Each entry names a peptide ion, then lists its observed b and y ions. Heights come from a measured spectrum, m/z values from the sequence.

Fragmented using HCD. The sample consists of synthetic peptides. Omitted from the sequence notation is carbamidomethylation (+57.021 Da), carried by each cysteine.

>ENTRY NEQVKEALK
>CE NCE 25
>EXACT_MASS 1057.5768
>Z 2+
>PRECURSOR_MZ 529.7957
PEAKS
* 147.113 -> 859 "y1"
* 244.093 -> 569 "b2"
* 260.197 -> 160 "y2"
* 331.234 -> 290 "y3"
* 372.151 -> 450 "b3"
* 400.201 -> 70 "b7^2"
* 408.253 -> 470 "y7^2"
* 460.277 -> 350 "y4"
* 471.220 -> 310 "b4"
* 472.774 -> 470 "y8^2"
* 588.372 -> 539 "y5"
* 687.440 -> 599 "y6"
* 728.357 -> 240 "b6"
* 799.394 -> 310 "b7"
* 815.499 -> 999 "y7"
* 912.479 -> 569 "b8"
* 944.541 -> 70 "y8"

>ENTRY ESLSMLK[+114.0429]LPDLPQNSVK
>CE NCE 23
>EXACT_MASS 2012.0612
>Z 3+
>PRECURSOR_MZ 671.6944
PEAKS
* 147.113 -> 30 "y1"
* 217.082 -> 70 "b2"
* 330.166 -> 30 "b3"
* 336.687 -> 190 "y6^2"
* 393.229 -> 50 "y7^2"
* 417.198 -> 40 "b4"
* 447.256 -> 10 "y4"
* 452.234 -> 20 "b7^2"
* 499.269 -> 999 "y9^2"
* 508.776 -> 30 "b8^2"
* 548.238 -> 30 "b5"
* 555.811 -> 220 "y10^2"
* 575.315 -> 20 "y5"
* 614.816 -> 20 "b10^2"
* 661.323 -> 90 "b6"
* 672.367 -> 809 "y6"
* 676.880 -> 270 "y11^2"
* 733.422 -> 380 "y12^2"
* 785.452 -> 100 "y7"
* 798.943 -> 220 "y13^2"
* 842.459 -> 340 "y14^2"
* 899.001 -> 160 "y15^2"
* 900.479 -> 110 "y8"
* 903.460 -> 90 "b7"
* 942.517 -> 40 "y16^2"
* 997.531 -> 809 "y9"
* 1016.544 -> 140 "b8"
* 1110.615 -> 80 "y10"
* 1341.708 -> 10 "b11"

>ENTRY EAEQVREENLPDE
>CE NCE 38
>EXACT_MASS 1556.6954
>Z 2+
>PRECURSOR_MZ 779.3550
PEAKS
* 148.060 -> 60 "y1"
* 201.087 -> 70 "b2"
* 263.087 -> 370 "y2"
* 330.130 -> 30 "b3"
* 360.140 -> 999 "y3"
* 458.188 -> 40 "b4"
* 473.224 -> 40 "y4"
* 557.257 -> 20 "b5"
* 713.358 -> 50 "b6"
* 842.400 -> 30 "b7"
* 971.443 -> 110 "b8"
* 1001.453 -> 30 "y8"
* 1085.486 -> 310 "b9"
* 1100.522 -> 20 "y9"
* 1198.570 -> 90 "b10"
* 1228.580 -> 10 "y10"

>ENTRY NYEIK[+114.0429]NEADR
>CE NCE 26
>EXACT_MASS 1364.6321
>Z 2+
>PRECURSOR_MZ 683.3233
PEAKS
* 175.119 -> 120 "y1"
* 278.114 -> 619 "b2"
* 290.146 -> 120 "y2"
* 361.183 -> 140 "y3"
* 407.156 -> 699 "b3"
* 423.707 -> 30 "y6^2"
* 480.249 -> 110 "y7^2"
* 490.226 -> 120 "y4"
* 520.240 -> 170 "b4"
* 544.770 -> 230 "y8^2"
* 604.269 -> 589 "y5"
* 626.302 -> 819 "y9^2"
* 762.378 -> 160 "b5"
* 846.406 -> 949 "y6"
* 876.421 -> 40 "b6"
* 959.490 -> 819 "y7"
* 1005.464 -> 50 "b7"
* 1088.533 -> 999 "y8"
* 1191.528 -> 40 "b9"

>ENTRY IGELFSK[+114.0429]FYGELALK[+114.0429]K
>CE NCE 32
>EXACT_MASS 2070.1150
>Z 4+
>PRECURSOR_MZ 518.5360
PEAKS
* 147.113 -> 110 "y1"
* 171.113 -> 230 "b2"
* 251.671 -> 50 "y3^2"
* 287.190 -> 50 "y4^2"
* 300.155 -> 709 "b3"
* 343.732 -> 60 "y5^2"
* 389.251 -> 569 "y2"
* 413.239 -> 190 "b4"
* 502.335 -> 849 "y3"
* 518.295 -> 340 "y8^2"
* 560.308 -> 100 "b5"
* 573.372 -> 999 "y4"
* 591.830 -> 30 "y9^2"
* 647.340 -> 40 "b6"
* 686.456 -> 380 "y5"
* 693.340 -> 40 "b11^2"
* 712.898 -> 70 "y10^2"
* 756.414 -> 110 "y11^2"
* 815.499 -> 140 "y6"
* 829.949 -> 110 "y12^2"
* 872.520 -> 380 "y7"
* 886.491 -> 40 "y13^2"
* 889.478 -> 80 "b7"
* 1035.583 -> 160 "y8"
* 1036.546 -> 130 "b8"
* 1182.652 -> 100 "y9"
* 1385.674 -> 50 "b11"

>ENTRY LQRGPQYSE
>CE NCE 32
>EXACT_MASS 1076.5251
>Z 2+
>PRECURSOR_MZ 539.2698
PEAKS
* 148.060 -> 450 "y1"
* 235.092 -> 789 "y2"
* 242.150 -> 80 "b2"
* 340.696 -> 80 "b6^2"
* 398.156 -> 120 "y3"
* 398.251 -> 140 "b3"
* 422.227 -> 80 "b7^2"
* 455.272 -> 80 "b4"
* 465.743 -> 110 "b8^2"
* 680.384 -> 999 "b6"
* 836.390 -> 270 "y7"
* 843.447 -> 549 "b7"
* 930.479 -> 110 "b8"
* 964.448 -> 150 "y8"

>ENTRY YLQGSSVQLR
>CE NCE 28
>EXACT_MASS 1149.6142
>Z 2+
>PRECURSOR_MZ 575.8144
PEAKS
* 175.119 -> 70 "y1"
* 277.155 -> 360 "b2"
* 288.203 -> 100 "y2"
* 405.213 -> 150 "b3"
* 416.262 -> 220 "y3"
* 437.741 -> 310 "y8^2"
* 462.235 -> 30 "b4"
* 494.283 -> 100 "y9^2"
* 515.330 -> 90 "y4"
* 602.362 -> 160 "y5"
* 689.394 -> 180 "y6"
* 746.416 -> 999 "y7"
* 874.474 -> 759 "y8"
* 987.558 -> 40 "y9"

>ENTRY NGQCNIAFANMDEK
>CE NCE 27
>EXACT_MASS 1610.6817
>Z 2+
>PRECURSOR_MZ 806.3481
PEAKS
* 147.113 -> 40 "y1"
* 172.072 -> 50 "b2"
* 276.155 -> 90 "y2"
* 300.130 -> 200 "b3"
* 391.182 -> 100 "y3"
* 460.161 -> 80 "b4"
* 522.223 -> 110 "y4"
* 574.204 -> 40 "b5"
* 636.266 -> 190 "y5"
* 656.787 -> 10 "y11^2"
* 687.288 -> 110 "b6"
* 707.303 -> 320 "y6"
* 720.816 -> 20 "y12^2"
* 758.325 -> 40 "b7"
* 854.371 -> 460 "y7"
* 905.393 -> 20 "b8"
* 925.408 -> 999 "y8"
* 976.431 -> 10 "b9"
* 1038.492 -> 180 "y9"
* 1152.535 -> 220 "y10"
* 1312.566 -> 280 "y11"
* 1440.625 -> 10 "y12"

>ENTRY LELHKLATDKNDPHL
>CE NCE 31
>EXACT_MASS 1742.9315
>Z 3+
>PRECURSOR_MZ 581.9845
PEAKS
* 132.102 -> 330 "y1"
* 243.134 -> 250 "b2"
* 269.161 -> 150 "y2"
* 356.218 -> 20 "b3"
* 362.193 -> 30 "y6^2"
* 366.214 -> 889 "y3"
* 493.277 -> 40 "b4"
* 511.287 -> 40 "b9^2"
* 562.291 -> 30 "y10^2"
* 575.335 -> 60 "b10^2"
* 595.283 -> 40 "y5"
* 621.372 -> 40 "b5"
* 626.338 -> 40 "y11^2"
* 632.356 -> 30 "b11^2"
* 689.870 -> 999 "b12^2"
* 694.868 -> 120 "y12^2"
* 734.456 -> 30 "b6"
* 751.410 -> 130 "y13^2"
* 805.493 -> 30 "b7"
* 815.931 -> 60 "y14^2"
* 1010.490 -> 30 "y9"
* 1021.568 -> 20 "b9"